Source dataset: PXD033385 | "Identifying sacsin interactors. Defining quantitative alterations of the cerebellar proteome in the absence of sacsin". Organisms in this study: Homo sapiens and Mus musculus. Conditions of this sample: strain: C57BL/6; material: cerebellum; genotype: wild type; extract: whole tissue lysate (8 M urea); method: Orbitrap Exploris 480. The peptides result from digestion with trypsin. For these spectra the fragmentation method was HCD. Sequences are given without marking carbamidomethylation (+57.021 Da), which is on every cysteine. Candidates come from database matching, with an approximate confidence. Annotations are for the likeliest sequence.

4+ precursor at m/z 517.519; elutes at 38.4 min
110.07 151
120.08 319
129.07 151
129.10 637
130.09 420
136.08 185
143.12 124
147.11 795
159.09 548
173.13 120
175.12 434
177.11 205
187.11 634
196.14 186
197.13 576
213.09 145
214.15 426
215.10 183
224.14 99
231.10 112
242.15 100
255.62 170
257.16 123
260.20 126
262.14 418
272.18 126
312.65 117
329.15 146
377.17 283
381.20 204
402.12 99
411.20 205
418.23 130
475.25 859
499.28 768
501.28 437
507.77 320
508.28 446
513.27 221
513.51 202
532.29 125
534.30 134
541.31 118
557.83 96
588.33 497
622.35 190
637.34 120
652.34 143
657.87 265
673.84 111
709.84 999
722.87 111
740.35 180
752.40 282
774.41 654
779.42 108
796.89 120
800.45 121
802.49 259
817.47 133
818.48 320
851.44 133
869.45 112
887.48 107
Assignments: y1 = 147.11 | y2 = 260.20 | y10^2 = 557.83 | y11^2 = 622.35 | y12^2 = 657.87 | y14^2 = 779.42 | b3 = 381.20 | b4^2 = 255.62 | b5^2 = 312.65 | b6^2 = 377.17 | b13^2 = 740.35 | b14^2 = 796.89 | y1-18 = 129.10 | y1-17 = 130.09 | precursor-17^4 = 513.27 | imm H = 110.07 | precursor-17^4 M+1 = 513.51
Sequence: RSHENEAEALRGEIQSLK
P(correct): 99%
Mods: none
Formula: C85H143N29O31
Share of listed intensity explained: 25%
Cleavages seen: 10 of 17
Precursor neutral mass: 2066.047 Da
Residues the ladder does not order: R1-H3, A9-E13, Q15-S16